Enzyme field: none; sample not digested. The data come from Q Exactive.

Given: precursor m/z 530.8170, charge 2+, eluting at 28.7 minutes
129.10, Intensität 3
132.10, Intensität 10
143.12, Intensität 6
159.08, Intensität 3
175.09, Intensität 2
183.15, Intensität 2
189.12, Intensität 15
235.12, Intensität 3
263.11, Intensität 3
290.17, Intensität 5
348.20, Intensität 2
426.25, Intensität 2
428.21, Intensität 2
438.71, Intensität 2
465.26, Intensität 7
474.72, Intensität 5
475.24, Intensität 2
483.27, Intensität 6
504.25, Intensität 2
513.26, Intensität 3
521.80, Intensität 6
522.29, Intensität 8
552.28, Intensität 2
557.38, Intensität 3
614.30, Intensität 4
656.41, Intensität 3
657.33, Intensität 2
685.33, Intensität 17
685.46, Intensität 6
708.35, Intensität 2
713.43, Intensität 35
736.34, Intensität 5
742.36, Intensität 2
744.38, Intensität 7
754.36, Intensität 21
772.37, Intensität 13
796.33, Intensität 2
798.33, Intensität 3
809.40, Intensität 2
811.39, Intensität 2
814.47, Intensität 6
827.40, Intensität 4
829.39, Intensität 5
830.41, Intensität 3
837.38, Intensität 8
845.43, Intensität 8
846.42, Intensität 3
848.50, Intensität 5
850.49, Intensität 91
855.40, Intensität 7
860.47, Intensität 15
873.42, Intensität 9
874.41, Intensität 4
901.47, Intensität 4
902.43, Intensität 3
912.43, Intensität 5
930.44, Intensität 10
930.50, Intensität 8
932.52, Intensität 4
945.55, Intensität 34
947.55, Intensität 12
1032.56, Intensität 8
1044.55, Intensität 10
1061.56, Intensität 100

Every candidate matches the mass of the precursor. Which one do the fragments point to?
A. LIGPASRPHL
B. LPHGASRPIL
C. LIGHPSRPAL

B.

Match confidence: 99%
Fragment assignments: y(1) (132.10), a(2) (183.15), b(3) (348.20), y(6) (656.41), y(7) (713.43), y(8) (850.49), y(9) (947.55)